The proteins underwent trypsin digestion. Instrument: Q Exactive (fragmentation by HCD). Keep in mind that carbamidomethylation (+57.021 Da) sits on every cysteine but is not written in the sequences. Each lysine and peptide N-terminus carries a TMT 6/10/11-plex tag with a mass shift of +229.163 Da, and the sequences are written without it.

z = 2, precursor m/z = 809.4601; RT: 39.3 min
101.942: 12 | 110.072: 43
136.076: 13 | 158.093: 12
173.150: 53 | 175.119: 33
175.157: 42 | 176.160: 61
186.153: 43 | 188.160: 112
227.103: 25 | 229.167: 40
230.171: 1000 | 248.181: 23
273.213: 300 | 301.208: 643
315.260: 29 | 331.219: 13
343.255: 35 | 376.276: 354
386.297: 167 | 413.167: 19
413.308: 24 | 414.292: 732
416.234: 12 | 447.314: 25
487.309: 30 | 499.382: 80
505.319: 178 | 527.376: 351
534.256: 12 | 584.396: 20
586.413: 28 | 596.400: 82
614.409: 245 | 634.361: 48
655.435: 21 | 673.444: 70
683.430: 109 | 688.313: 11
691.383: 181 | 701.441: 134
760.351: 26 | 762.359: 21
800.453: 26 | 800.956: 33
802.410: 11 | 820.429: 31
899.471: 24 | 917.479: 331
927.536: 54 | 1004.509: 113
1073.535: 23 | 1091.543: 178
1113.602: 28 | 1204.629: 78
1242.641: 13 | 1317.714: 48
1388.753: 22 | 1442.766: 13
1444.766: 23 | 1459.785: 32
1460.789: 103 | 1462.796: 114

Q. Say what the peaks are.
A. 227.103 = int. PE; 230.171 = whole tag; 273.213 = a1; 301.208 = b1; 376.276 = y1; 386.297 = a2; 413.167 = int. PEGE; 414.292 = b2; 487.309 = y2-H2O; 499.382 = a3; 505.319 = y2; 527.376 = b3; 586.413 = a4; 596.400 = b4-H2O; 614.409 = b4; 634.361 = y3; 673.444 = a5; 683.430 = b5-H2O; 691.383 = y4; 701.441 = b5; 800.453 = precursor-H2O++; 800.956 = precursor-H2O++ iso1; 802.410 = y5-H2O; 820.429 = y5; 899.471 = y6-H2O; 917.479 = y6; 927.536 = b7; 1004.509 = y7; 1073.535 = y8-H2O; 1091.543 = y8; 1113.602 = b9; 1204.629 = y9; 1242.641 = b10; 1317.714 = y10

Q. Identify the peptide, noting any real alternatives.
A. ALLSSPEGEEK
Est. probability: 0.99

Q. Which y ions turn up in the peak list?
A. y1, y2, y3, y4, y5, y6, y7, y8, y9 and y10.

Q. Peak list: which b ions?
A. b1, b2, b3, b4, b5, b7, b9 and b10.